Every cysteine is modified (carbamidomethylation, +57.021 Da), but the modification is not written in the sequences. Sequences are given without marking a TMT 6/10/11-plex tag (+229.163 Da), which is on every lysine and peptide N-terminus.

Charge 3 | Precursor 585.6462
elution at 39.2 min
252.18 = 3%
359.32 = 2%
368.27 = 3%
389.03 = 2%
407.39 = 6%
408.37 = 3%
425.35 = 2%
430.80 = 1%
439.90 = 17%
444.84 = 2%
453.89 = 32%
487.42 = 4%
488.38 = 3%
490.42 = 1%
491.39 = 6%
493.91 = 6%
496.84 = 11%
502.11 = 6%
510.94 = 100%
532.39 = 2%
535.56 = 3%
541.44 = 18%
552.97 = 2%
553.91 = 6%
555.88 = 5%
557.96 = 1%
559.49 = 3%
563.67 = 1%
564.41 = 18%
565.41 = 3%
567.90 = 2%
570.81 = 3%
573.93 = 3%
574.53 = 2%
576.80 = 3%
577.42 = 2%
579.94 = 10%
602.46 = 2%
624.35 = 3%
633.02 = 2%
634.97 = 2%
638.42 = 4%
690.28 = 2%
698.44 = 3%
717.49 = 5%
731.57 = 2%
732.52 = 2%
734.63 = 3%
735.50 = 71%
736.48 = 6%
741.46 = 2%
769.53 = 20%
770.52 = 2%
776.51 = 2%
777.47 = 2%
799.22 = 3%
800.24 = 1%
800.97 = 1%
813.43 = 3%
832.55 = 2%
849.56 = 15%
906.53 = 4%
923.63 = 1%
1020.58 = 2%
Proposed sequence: EQPGGAHNPFKD - firm, 99%
PTMs: only the fixed ones | Chemical formula: C72[13C]8H121N19[15N]2O23 | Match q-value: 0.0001 | Protein match: N-acetylglucosamine-1-phosphodiester alpha-N-acetylglucosaminidase (NAGPA, Q9UK23) | Protein positions: 504-515 | Organism: Homo sapiens | Neutral mass: 1753.917 Da | Order not fixed by the main ion series: E1-Q2, P3-G5
Fragment ions: 491.39 (y2 +KD); 638.42 (y3 +F); 735.50 (y4 +P); 368.27 (y4++); 849.56 (y5 +N); 425.35 (y5++); 493.91 (y6++ +H); 634.97 (y10++); 487.42 (b2 +EQ); 698.44 (b5 +PGG); 769.53 (b6 +A); 906.53 (b7 +H); 453.89 (b7++); 1020.58 (b8 +N); 510.94 (b8++); 559.49 (b9++ +P); 541.44 (b11+++ +FK); 717.49 (y4-H2O); 577.42 (y9-H2O++); 579.94 (precursor-H2O+++); 736.48 (y4 isotope); 770.52 (b6 isotope)

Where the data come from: The origin of the sample is Homo sapiens. Experimental condition: run type: fraction series; strain: Jurkat; material: cells; health: T-cell acute lymphoblastic leukemia cell line; time: 4 hours; tmt channels: vehicle (DMSO) x3, ALV1 1 µM, ALV2 1 µM; fraction: 21. Cleavage enzyme: trypsin. Fragmentation: CID; instrument: Orbitrap Fusion Lumos. MS2 resolution: low (0.5 m/z tolerance).